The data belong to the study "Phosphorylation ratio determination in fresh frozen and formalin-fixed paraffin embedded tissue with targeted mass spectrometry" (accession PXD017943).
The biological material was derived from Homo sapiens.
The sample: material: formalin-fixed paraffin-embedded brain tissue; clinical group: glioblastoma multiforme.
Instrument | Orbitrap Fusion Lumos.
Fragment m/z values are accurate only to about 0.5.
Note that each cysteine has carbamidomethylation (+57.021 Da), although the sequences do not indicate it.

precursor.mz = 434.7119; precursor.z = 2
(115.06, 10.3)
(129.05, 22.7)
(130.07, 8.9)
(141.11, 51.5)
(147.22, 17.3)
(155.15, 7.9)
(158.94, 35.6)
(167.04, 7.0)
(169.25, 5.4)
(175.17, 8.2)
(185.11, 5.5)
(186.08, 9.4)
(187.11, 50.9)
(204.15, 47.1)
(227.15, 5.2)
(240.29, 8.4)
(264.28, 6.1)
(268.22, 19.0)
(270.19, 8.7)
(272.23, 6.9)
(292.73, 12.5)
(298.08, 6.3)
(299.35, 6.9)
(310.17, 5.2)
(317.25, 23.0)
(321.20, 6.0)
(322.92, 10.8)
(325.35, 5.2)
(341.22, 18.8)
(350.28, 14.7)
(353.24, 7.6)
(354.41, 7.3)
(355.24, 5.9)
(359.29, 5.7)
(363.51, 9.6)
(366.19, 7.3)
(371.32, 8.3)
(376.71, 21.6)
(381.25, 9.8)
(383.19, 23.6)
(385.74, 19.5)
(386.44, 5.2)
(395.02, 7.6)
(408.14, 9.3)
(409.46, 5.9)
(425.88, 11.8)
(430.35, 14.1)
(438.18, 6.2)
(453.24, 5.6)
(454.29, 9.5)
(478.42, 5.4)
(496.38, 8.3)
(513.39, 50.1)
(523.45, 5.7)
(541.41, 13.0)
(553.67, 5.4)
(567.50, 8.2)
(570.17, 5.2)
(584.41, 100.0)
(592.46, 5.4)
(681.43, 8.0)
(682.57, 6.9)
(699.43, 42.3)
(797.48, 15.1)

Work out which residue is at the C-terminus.
Lysine (K)

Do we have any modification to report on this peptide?
Yes, it carries phosphorylation on T4.

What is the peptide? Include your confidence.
{"ADAT(+79.97)LIGK": 0.99}

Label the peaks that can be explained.
147.22 (y(1)), 204.15 (y(2)), 317.25 (y(3)), 430.35 (y(4)), 797.48 (y(7)), 187.11 (b(2)), 129.05 (y(1)-H2O), 186.08 (y(2)-H2O), 299.35 (y(3)-H2O), 513.39 (y(5)-H3PO4), 584.41 (y(6)-H3PO4), 292.73 (y(6)-H3PO4^2), 699.43 (y(7)-H3PO4), 350.28 (y(7)-H3PO4^2), 169.25 (b(2)-H2O), 341.22 (b(4)-H3PO4), 454.29 (b(5)-H3PO4), 385.74 (prec-H3PO4^2), 425.88 (prec-H2O^2)

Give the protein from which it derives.
Protein TANC1 (TANC1, Q9C0D5), residues 684 to 691.